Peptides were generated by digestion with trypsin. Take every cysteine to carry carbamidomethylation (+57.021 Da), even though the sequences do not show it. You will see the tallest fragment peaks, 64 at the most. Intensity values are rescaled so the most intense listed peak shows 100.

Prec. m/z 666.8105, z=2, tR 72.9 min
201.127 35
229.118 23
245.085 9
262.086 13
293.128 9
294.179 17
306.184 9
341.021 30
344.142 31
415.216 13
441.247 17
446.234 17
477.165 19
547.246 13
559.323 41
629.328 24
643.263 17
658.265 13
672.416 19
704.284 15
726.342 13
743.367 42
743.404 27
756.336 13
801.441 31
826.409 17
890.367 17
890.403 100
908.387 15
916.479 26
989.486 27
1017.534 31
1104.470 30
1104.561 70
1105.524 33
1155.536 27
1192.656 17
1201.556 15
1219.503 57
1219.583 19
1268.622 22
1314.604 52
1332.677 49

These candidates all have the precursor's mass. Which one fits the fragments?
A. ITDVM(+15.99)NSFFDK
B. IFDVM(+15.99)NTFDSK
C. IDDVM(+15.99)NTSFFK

IDDVM(+15.99)NTSFFK, option C. Count the b and y ions that match: 0 for A, 0 for B and 9 for C.

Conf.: 0.99
Marked peaks: 201.13 -> a2; 229.12 -> b2; 294.18 -> y2; 344.14 -> b3; 441.25 -> y3; 477.17 -> int. DDVM(+15.99); 629.33 -> y5; 704.28 -> b6; 726.34 -> y6-NH3; 743.37 -> y6; 826.41 -> y7-CH4SO; 890.40 -> y7; 989.49 -> y8; 1219.50 -> y10